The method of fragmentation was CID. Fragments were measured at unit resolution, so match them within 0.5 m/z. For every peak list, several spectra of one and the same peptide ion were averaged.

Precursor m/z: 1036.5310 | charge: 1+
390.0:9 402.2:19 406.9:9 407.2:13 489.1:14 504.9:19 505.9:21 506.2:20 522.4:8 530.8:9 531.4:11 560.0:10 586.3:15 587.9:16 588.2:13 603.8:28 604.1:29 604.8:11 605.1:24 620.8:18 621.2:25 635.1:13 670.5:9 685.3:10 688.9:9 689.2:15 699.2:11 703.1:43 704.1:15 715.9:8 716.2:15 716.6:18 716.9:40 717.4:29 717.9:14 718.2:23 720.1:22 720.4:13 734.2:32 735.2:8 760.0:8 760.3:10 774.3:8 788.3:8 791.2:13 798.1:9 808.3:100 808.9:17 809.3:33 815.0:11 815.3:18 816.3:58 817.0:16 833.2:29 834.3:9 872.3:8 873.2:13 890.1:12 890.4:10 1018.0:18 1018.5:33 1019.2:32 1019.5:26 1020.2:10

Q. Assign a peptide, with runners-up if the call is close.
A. IDNYEVVGK, 99%

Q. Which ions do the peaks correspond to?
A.
808.3  y7
816.3  b7-NH3
1018.5  precursor-H2O
734.2  b6
833.2  b7
506.2  b4
402.2  y4
815.3  b7-H2O
716.2  b6-H2O
635.1  b5
890.4  b8
834.3  b7 M+1
735.2  b6 M+1
872.3  b8-H2O

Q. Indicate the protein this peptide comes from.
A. Aspartate carbamoyltransferase regulatory chain (pyrI, P0A7F3), residues 86 to 94.